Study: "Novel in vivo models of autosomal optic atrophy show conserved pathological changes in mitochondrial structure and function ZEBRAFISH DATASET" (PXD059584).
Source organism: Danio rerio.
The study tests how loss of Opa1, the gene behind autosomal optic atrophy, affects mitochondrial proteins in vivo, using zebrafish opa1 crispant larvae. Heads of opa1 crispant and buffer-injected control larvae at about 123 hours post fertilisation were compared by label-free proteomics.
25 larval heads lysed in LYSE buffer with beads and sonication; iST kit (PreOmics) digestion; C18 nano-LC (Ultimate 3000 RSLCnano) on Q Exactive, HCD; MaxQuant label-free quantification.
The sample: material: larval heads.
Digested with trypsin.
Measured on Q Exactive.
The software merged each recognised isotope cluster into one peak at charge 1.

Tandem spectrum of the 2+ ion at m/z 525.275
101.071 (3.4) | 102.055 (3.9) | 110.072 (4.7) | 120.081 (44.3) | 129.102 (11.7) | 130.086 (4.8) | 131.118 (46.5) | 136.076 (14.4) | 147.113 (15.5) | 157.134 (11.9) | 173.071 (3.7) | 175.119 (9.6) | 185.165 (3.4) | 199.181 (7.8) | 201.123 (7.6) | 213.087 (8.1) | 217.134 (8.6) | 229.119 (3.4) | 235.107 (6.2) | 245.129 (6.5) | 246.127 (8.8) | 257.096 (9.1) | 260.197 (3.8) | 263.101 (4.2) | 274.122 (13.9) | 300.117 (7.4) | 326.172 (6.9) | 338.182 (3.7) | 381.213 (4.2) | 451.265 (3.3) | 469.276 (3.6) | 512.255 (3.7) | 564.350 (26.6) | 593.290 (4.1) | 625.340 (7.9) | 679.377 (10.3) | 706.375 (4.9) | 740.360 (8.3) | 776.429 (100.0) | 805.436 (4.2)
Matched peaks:
- 175.12: y1
- 338.18: y2
- 451.27: y3
- 564.35: y4
- 679.38: y5
- 776.43: y6
- 274.12: b2
- 246.13: a2
- 201.12: internal-DL-CO
- 213.09: internal-PD
- 229.12: internal-DL
- 326.17: internal-PDL
- 136.08: Y immonium
Rank 1: LC[Carbamidomethyl]PDLLYR - very strong
Mods: carbamidomethylation on C2
Chemical formula: C47H76N12O13S
Monoisotopic mass: 1048.5376 Da
Matched intensity: 47%
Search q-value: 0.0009
Taxon: Danio rerio
Residues the ladder does not order: L1-C2